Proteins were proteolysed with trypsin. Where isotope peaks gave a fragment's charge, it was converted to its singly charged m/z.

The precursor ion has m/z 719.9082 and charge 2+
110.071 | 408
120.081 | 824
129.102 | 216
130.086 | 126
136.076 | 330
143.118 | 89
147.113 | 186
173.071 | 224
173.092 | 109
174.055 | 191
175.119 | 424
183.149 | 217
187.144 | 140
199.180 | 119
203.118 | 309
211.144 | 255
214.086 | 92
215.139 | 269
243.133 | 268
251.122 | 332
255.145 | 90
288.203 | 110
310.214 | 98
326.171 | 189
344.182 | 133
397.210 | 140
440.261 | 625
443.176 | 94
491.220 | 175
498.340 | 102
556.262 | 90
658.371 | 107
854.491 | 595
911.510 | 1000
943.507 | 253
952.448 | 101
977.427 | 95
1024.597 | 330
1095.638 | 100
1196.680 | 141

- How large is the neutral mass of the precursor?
  1437.802 Da, from (m/z − 1.00728) × 2.

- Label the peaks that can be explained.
  175.119 y1; 288.203 y2; 498.340 y4; 658.371 y5; 854.491 y7; 911.510 y8; 1024.597 y9; 1095.638 y10; 1196.680 y11; 243.133 b2; 344.182 b3; 326.171 b3-H2O; 397.210 b4-H2O; 215.139 a2; 173.092 int. TA; 183.149 int. PL-CO; 211.144 int. PL

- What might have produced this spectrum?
  - LETALGPVC[Carbamidomethyl]PLLR | 99%

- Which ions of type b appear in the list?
  b2 and b3.

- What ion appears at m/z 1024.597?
  m/z 1024.597 is labelled y9, which refers to the last 9 residues (LGPVCPLLR), charge 1+.

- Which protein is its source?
  Neurobeachin isoform X1 (LOC118270887, A0A9R0DQU4, Spodoptera frugiperda), residues 2173 to 2185 (other genes whose proteins hold it: 2).

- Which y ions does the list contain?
  y1, y2, y4, y5, y7, y8, y9, y10 and y11.